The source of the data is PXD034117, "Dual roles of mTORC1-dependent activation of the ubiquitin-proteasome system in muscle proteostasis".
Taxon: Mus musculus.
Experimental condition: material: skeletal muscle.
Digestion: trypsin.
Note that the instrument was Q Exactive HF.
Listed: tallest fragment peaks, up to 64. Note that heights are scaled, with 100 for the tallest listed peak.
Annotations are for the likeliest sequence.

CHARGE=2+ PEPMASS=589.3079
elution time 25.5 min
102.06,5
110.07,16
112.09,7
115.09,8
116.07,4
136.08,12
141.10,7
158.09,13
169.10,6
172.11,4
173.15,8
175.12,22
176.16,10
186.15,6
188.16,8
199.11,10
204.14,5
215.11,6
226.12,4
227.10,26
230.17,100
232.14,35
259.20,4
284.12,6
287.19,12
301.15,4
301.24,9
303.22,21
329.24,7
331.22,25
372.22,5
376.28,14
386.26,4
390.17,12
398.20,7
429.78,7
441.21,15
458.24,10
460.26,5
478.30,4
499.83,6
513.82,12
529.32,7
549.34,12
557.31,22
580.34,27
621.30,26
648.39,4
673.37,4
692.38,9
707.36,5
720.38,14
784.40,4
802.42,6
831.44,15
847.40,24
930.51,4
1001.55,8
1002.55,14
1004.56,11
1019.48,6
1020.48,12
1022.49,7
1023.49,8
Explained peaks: y1+ at 175.12, y2+ at 232.14, y4+ at 458.24, y5+ at 621.30, y7+ at 847.40, b1+ at 331.22, b3+ at 557.31, b4+ at 720.38, y1-NH3+ at 158.09, y2-NH3+ at 215.11, y4-NH3+ at 441.21, a1+ at 303.22, a3+ at 529.32, a4+ at 692.38, internal PEG at 284.12, internal PEY at 390.17, immonium E at 102.06, immonium R-NH3 at 112.09, immonium Y at 136.08, tag ion at 230.17
Leading candidate: [+229.1629]-TPEYPEGR
Confidence: 98%
Other contenders: -
Chemical formula: C49[13C]4H81N12[15N]O17 | Monoisotopic mass: 1176.5978 Da | Share of listed intensity explained: 51% | Bond coverage: 5 of 7 | Protein: Acetyl-CoA carboxylase 2 (Acacb, E9Q4Z2) | Protein positions: 1769-1776 | Measured neutral mass: 1176.601 Da